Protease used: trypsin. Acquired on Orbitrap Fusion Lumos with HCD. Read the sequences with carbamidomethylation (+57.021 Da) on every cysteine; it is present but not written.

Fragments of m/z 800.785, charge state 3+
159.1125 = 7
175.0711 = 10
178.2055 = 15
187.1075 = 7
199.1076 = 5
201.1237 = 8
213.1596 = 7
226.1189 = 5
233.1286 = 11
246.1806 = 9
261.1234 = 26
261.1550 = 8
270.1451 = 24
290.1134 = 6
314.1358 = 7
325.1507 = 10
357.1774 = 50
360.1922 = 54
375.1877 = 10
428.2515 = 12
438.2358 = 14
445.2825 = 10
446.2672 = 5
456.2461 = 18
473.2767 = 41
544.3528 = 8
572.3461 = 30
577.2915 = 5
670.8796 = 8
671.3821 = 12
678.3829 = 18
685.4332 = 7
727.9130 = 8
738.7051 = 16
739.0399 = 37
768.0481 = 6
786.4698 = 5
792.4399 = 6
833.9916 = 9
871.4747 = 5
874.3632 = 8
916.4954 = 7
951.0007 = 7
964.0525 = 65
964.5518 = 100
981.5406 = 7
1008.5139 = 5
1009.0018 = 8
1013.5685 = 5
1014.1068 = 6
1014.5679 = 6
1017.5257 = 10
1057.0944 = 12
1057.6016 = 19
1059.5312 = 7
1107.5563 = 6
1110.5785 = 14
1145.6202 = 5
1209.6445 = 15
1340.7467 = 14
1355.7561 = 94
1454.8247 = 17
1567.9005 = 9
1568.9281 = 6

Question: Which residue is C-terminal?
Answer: K (lysine).

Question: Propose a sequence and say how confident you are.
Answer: {"SSLSVPYVIVPLKTGQQEVEVK": "secure"}

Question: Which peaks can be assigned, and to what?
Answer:
m/z 246.1806: y2+ +VK
m/z 1017.5257: y9+
m/z 1145.6202: y10+ +K
m/z 1355.7561: y12+ +PL
m/z 678.3829: y12++
m/z 1454.8247: y13+ +V
m/z 727.9130: y13++
m/z 1567.9005: y14+ +I
m/z 833.9916: y15++ +V
m/z 964.0525: y17++ +PY
m/z 1057.0944: y19++ +SV
m/z 175.0711: b2+ +SS
m/z 375.1877: b4+ +LS
m/z 1013.5685: b19++
m/z 270.1451: b3-H2O+
m/z 357.1774: b4-H2O+
m/z 456.2461: b5-H2O+
m/z 360.1922: int VPY
m/z 473.2767: int PYVI
m/z 572.3461: int PYVIV
m/z 964.5518: y17++ iso1
m/z 1057.6016: y19++ iso1

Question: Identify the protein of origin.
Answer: Complement C3 (C3, H9EXI6), residues 892 to 913 (shared; other genes: 1).

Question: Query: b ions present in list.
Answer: b2, b4 and b19.

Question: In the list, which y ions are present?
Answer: y2, y9, y10, y12, y13, y14, y15, y17 and y19.